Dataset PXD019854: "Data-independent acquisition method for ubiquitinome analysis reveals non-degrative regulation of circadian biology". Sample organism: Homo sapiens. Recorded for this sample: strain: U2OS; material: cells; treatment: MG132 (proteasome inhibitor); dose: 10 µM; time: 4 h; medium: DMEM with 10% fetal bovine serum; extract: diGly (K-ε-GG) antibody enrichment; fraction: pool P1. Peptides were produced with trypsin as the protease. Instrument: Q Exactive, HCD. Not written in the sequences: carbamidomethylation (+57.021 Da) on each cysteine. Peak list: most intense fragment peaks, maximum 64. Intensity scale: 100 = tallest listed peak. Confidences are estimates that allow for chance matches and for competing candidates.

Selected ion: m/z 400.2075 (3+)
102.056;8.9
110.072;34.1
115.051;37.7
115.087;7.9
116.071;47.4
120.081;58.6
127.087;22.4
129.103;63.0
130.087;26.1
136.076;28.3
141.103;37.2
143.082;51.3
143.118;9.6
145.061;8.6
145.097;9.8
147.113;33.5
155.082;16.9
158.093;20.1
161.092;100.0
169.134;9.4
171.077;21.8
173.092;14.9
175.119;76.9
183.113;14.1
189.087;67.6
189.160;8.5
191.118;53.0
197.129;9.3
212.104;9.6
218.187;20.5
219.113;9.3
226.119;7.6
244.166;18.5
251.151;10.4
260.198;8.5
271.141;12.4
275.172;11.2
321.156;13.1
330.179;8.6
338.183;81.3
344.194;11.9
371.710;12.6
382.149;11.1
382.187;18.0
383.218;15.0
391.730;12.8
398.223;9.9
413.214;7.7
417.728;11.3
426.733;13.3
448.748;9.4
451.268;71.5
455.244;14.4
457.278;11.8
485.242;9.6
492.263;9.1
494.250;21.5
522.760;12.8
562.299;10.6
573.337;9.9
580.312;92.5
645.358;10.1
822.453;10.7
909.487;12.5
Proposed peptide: TSTSK(+114.04)ELYR (99%)
Modified residues: a diglycine remnant of ubiquitin on K5
Molecular formula: C50H83N15O19
Theoretical neutral mass: 1197.5990 Da
Explained intensity: 42%
Backbone bonds with an ion: 7 of 8
From protein: Centrosomal protein of 85 kDa (CEP85, Q6P2H3)
Protein positions: 212-220
Measured neutral mass: 1197.601 Da
Order not shown by the fragments: T1-S2
Annotated peaks:
- 102.056: imm(E)
- 136.076: imm(Y)
- 158.093: y1-NH3+
- 161.092: a2+
- 171.077: b2-H2O+
- 175.119: y1+
- 189.087: b2+
- 321.156: y2-NH3+
- 330.179: internal SK(+114.04)
- 338.183: y2+
- 451.268: y3+
- 455.244: y6++
- 562.299: y4-H2O+
- 580.312: y4+
- 822.453: y5+
- 909.487: y6+